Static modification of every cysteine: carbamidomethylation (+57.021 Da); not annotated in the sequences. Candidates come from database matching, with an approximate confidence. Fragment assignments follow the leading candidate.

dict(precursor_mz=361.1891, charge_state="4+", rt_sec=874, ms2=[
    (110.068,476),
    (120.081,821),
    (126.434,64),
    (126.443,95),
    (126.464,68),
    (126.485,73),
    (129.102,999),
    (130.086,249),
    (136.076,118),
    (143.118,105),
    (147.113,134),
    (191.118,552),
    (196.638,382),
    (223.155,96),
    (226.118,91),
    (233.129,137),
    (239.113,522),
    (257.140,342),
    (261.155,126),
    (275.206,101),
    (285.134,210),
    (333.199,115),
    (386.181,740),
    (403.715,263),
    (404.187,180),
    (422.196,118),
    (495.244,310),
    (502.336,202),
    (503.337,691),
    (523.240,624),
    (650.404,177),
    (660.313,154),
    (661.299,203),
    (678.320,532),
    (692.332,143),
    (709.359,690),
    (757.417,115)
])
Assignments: 147.11 = y1 +K, 261.16 = y2 +N, 709.36 = y5 +YRE, 403.72 = y6 2+ +P, 239.11 = b2 +TH, 386.18 = b3 +F, 523.24 = b4 +H, 129.10 = y1-H2O, 130.09 = y1-NH3, 692.33 = y5-NH3, 495.24 = a4, 257.14 = int(HF-CO), 285.13 = int(HF), 660.31 = int(PYREN), 120.08 = imm. F, 136.08 = imm. Y
Putative peptide: THFHIPYRENK
Posterior probability: 99%
Runners-up: none
Modifications: none | Theoretical neutral mass: 1440.7262 Da | Matched intensity: 58% | Bond coverage: 7 of 10 | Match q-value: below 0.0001 | Organism: Sordaria macrospora

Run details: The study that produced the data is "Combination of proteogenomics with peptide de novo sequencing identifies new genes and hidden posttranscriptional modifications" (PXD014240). Species of origin: Sordaria macrospora. Conditions of this sample: strain: R19027 (wild type); genotype: wild type; genome: PRJNA391581; material: mycelium; time: 7 days; medium: BMM liquid medium; method: trypsin digestion, pH 8. Protease for the digest: trypsin.